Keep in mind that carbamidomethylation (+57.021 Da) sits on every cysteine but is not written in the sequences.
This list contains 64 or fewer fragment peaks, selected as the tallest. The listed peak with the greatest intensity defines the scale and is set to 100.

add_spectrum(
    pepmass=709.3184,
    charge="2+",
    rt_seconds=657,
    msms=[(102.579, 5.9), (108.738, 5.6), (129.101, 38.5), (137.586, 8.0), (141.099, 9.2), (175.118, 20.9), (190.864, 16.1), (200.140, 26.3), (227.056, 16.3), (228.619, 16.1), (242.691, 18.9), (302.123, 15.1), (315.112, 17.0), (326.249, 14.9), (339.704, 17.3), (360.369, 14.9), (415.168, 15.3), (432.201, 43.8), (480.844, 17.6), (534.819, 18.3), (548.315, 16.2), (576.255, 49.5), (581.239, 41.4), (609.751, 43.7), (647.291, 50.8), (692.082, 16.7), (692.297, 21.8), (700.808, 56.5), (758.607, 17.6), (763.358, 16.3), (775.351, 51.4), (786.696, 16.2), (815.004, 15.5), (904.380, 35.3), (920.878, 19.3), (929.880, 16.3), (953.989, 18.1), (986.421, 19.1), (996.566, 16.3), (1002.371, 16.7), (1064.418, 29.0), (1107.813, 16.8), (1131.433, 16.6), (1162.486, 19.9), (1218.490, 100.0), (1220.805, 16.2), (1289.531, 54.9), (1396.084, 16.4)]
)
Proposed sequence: KAGPCEQAGSPCR (prob. 0.99)
Modified residues: only the fixed ones; Elemental formula: C55H92N20O20S2; Monoisotopic mass: 1416.6238 Da; Intensity explained: 54%; Bonds covered: 10 of 12; Observed mass: 1416.622 Da
Explained peaks:
mz,ion
1218.490,y11
700.808,precursor-NH3 2+
1289.531,y12
775.351,y7
647.291,y6
576.255,y5
432.201,y3
609.751,y11 2+
581.239,y10 2+
904.380,y8
1064.418,y9
200.140,b2
175.118,y1
986.421,b10
315.112,internal-GPC

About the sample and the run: Sample details: run type: standard. The data were collected using HCD fragmentation. Origin: chemical peptide synthesis.